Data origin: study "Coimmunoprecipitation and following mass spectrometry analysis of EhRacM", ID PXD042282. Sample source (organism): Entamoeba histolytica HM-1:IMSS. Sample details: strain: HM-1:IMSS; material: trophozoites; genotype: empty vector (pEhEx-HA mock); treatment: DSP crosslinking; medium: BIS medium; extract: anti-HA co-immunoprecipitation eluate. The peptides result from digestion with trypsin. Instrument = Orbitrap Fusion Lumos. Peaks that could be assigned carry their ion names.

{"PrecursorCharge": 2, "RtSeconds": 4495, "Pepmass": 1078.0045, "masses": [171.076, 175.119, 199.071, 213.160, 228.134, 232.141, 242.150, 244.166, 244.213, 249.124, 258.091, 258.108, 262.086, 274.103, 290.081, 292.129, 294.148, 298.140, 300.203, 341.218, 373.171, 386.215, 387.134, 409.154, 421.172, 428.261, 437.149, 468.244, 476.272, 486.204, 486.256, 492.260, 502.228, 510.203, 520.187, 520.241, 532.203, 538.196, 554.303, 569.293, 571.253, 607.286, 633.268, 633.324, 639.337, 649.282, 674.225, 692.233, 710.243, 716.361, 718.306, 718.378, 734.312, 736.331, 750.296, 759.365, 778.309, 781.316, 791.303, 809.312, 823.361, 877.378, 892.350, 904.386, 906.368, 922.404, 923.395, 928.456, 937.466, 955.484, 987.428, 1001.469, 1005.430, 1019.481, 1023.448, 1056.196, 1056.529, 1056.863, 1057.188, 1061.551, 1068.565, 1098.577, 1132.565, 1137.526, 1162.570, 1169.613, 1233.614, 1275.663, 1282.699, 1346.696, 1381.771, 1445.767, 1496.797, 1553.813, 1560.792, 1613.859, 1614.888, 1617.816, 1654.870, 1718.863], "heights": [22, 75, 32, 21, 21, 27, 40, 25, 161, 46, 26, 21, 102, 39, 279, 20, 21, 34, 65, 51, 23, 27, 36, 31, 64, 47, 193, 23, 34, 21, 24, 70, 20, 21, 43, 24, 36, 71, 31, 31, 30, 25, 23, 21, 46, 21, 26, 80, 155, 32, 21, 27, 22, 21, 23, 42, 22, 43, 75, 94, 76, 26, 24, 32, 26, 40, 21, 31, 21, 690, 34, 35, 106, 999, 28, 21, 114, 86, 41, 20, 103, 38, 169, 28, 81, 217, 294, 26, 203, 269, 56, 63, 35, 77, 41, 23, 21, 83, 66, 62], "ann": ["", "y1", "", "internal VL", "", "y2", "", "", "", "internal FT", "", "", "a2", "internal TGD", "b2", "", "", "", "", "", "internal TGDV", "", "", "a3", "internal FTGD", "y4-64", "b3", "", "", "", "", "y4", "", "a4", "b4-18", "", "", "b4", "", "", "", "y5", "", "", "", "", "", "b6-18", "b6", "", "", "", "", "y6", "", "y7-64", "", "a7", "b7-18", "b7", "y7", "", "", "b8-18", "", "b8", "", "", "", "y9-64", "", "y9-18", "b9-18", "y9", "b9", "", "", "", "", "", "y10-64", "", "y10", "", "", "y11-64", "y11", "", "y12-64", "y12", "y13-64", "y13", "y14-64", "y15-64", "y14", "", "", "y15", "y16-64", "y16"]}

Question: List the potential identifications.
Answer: C[+57.0215]EFTGDVLTIPVSEDM[+15.9949]LGR (confident)

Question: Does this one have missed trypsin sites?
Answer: None present.

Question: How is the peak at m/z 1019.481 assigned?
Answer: The peak at m/z 1019.481 is assigned to y9, which represents the last 9 residues (PVSEDMLGR), charge 1+.

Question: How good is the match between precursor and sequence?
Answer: theoretical_mz=1078.0059; error=-1.3 ppm.

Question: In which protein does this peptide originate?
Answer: Vacuolar proton pump subunit B (EHI_189850, A0A8U0WP39), residues 88 to 106; number of other genes with the same peptide: 1.